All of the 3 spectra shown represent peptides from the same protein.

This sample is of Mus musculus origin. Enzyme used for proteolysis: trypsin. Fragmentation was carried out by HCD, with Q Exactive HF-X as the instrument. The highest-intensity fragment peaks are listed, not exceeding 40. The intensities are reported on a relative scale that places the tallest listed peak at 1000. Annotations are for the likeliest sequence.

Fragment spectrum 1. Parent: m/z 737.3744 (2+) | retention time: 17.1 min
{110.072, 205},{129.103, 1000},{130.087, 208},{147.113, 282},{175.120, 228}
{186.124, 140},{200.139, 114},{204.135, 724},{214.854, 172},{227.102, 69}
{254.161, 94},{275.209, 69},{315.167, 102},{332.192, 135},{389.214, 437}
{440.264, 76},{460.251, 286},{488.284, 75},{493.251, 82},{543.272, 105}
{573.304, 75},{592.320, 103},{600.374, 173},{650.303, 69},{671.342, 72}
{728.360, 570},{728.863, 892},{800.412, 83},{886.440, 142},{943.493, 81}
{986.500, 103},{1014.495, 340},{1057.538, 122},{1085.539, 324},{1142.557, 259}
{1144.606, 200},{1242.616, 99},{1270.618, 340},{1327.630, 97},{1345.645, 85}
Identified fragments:
* 147.113 = y1 +K
* 204.135 = y2 +G
* 332.192 = y3 +Q
* 389.214 = y4 +G
* 460.251 = y5 +A
* 254.161 = b2 +RP
* 440.264 = b4 +SV
* 886.440 = b9
* 1014.495 = b10 +Q
* 1085.539 = b11 +A
* 543.272 = b11^2
* 1142.557 = b12 +G
* 1270.618 = b13 +Q
* 1327.630 = b14 +G
* 129.103 = y1-H2O
* 130.087 = y1-NH3
* 186.124 = y2-H2O
* 315.167 = y3-NH3
* 986.500 = a10
* 1057.538 = a11
* 1242.616 = a13
* 728.360 = precursor-H2O^2
* 728.863 = precursor-NH3^2
Best candidate: RPSVGSQSSQAGQGK
Reliability: secure, 99%

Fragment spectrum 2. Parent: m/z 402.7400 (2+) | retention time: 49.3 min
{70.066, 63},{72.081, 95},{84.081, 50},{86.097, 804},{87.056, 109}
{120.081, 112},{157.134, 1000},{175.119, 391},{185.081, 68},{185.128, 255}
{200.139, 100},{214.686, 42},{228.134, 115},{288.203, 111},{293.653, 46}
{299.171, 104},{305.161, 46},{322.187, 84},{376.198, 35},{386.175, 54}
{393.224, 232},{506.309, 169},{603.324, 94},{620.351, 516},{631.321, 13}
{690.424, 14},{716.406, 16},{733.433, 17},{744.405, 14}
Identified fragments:
* 175.119 = y1 +R
* 322.187 = y2 +F
* 393.224 = y3 +A
* 506.309 = y4 +L
* 620.351 = y5 +N
* 733.433 = y6 +L
* 185.128 = b2 +AL
* 299.171 = b3 +N
* 305.161 = y2-NH3
* 376.198 = y3-NH3
* 603.324 = y5-NH3
* 716.406 = y6-NH3
* 157.134 = a2
* 200.139 = internal LN-CO
* 228.134 = internal LN
* 86.097 = Imm-L/I
* 87.056 = Imm-N
* 120.081 = Imm-F
Best candidate: ALNLAFR
Reliability: secure, 99%

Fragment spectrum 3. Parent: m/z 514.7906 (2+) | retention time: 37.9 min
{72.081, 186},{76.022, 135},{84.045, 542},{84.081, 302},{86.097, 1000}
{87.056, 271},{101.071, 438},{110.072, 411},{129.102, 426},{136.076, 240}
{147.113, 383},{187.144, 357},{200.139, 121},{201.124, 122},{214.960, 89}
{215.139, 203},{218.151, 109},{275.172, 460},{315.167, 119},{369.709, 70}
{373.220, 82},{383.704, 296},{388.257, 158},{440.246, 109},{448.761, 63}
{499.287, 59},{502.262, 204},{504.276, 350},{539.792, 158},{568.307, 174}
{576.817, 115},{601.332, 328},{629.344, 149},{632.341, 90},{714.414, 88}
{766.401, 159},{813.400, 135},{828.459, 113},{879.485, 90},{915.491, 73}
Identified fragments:
* 373.220 = y3 +TPR
* 502.262 = y4 +E
* 601.332 = y5 +V
* 714.414 = y6 +L
* 828.459 = y7 +N
* 915.491 = y8 +S
* 201.124 = b2 +LS
* 315.167 = b3 +N
* 72.081 = Imm-V
* 84.045 = Imm-E-H2O
* 86.097 = Imm-L/I
* 87.056 = Imm-N
Best candidate: LSNLVETPR
Reliability: secure, 99%

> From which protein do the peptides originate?
Histone lysine demethylase PHF8 (Phf8, Q80TJ7).

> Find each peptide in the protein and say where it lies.
LSNLVETPR (200-208), ALNLAFR (399-405), RPSVGSQSSQAGQGK (982-996).

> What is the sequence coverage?
31 out of 1023 residues (3%).